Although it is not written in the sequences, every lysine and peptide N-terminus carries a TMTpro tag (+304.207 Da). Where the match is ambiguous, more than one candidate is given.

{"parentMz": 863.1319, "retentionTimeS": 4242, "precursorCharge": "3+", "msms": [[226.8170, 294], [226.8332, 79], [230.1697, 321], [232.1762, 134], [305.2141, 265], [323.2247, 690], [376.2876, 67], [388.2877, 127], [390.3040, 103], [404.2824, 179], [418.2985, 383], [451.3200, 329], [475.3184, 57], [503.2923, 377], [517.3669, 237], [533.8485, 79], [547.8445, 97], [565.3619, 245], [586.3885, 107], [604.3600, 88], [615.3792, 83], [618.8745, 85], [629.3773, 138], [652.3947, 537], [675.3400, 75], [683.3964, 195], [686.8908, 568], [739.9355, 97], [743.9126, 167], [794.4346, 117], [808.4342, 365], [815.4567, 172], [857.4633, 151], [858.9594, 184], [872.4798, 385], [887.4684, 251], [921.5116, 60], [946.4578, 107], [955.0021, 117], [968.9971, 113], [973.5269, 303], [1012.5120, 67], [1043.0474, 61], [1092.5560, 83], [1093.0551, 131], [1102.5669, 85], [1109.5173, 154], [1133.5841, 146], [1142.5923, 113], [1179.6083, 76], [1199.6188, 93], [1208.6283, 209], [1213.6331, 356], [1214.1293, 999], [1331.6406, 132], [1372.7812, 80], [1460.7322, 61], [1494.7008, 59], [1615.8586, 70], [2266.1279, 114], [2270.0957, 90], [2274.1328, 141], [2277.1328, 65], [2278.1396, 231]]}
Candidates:
1. VAEAKEEIYEAAGDQTVR [99%]
Theoretical neutral mass: 2586.3786 Da | Share of listed intensity explained: 18% | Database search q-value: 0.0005 | From protein: UDP-N-acetylmuramoyl-tripeptide--D-alanyl-D-alanine ligase (murF, Q6MIF5) | Species: Bdellovibrio bacteriovorus | Stretches of unproven order: A4-E6, E10-A11, G13-D14, Q15-R18
Identified fragments:
  503.2923 y4
  305.2141 tag ion
  683.3964 b7++
  404.2824 b1
  1109.5173 y10
  857.4633 p-NH3+++
  1093.0551 y17++ isotope
  946.4578 y9
  739.9355 b8++
  604.3600 b3
  618.8745 b6++
  1092.5560 y17++
  675.3400 y6
  376.2876 a1
  1043.0474 b14++
  921.5116 b11++
  475.3184 b2

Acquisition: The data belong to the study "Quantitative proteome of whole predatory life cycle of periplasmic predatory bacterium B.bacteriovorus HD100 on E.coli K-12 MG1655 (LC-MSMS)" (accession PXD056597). The biological material was derived from Bdellovibrio bacteriovorus HD100. Conditions of this sample: strain: HD100 and K-12 MG1655; material: cell pellet; genotype: wild type; medium: Ca/HEPES buffer. The proteins underwent trypsin digestion. Tandem mass spectra were obtained on Orbitrap Fusion Lumos.